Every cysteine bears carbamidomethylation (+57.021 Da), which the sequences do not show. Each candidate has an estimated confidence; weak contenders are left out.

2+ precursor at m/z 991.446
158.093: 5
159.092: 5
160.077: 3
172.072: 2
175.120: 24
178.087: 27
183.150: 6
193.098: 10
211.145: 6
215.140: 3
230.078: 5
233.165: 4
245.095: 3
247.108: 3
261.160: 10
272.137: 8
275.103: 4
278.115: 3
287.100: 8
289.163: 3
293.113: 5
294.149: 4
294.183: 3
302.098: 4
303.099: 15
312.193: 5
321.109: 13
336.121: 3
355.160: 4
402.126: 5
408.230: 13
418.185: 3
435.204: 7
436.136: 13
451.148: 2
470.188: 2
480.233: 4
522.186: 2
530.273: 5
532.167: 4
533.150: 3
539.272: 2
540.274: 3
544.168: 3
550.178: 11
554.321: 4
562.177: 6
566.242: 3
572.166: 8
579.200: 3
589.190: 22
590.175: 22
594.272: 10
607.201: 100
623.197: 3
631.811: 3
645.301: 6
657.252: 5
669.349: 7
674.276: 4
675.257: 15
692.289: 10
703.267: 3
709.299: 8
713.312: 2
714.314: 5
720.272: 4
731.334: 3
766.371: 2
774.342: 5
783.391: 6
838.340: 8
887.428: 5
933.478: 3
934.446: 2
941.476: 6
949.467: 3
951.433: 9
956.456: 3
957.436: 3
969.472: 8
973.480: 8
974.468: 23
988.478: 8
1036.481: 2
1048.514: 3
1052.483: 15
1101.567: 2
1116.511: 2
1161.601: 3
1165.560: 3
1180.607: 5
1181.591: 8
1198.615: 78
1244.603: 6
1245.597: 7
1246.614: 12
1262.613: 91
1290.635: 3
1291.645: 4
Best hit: (+42.01)-YDDNGIPLTLEDNWM(+15.99)K, 80%
Fragment annotation:
* 159.092 = W immonium
* 172.072 = internal NG
* 178.087 = a(1)
* 183.150 = internal IP-CO
* 211.145 = internal IP
* 215.140 = internal LT
* 230.078 = internal DN
* 287.100 = internal DNG
* 293.113 = a(2)
* 294.149 = y(2)
* 294.183 = internal PLT-H2O
* 303.099 = b(2)-H2O
* 312.193 = internal PLT
* 321.109 = b(2)
* 402.126 = internal DDNG
* 436.136 = b(3)
* 480.233 = y(3)
* 522.186 = a(4)
* 530.273 = y(4)-CH4SO
* 532.167 = b(4)-H2O
* 533.150 = b(4)-NH3
* 550.178 = b(4)
* 554.321 = internal PLTLE
* 589.190 = b(5)-H2O
* 590.175 = b(5)-NH3
* 594.272 = y(4)
* 607.201 = b(5)
* 631.811 = y(10)++
* 645.301 = y(5)-CH4SO
* 669.349 = internal PLTLED
* 709.299 = y(5)
* 774.342 = y(6)-CH4SO
* 838.340 = y(6)
* 887.428 = y(7)-CH4SO
* 951.433 = y(7)
* 988.478 = y(8)-CH4SO
* 1052.483 = y(8)
* 1101.567 = y(9)-CH4SO
* 1165.560 = y(9)
* 1198.615 = y(10)-CH4SO
* 1244.603 = y(10)-H2O
* 1245.597 = y(10)-NH3
* 1262.613 = y(10)

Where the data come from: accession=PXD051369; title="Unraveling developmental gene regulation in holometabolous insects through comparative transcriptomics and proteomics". The specimen is from Bombyx mori. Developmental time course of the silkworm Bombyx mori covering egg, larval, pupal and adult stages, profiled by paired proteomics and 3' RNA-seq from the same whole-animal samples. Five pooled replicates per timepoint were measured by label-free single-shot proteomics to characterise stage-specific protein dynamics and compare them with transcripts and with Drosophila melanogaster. Digested with trypsin. Measured on Orbitrap Exploris 480 (HCD).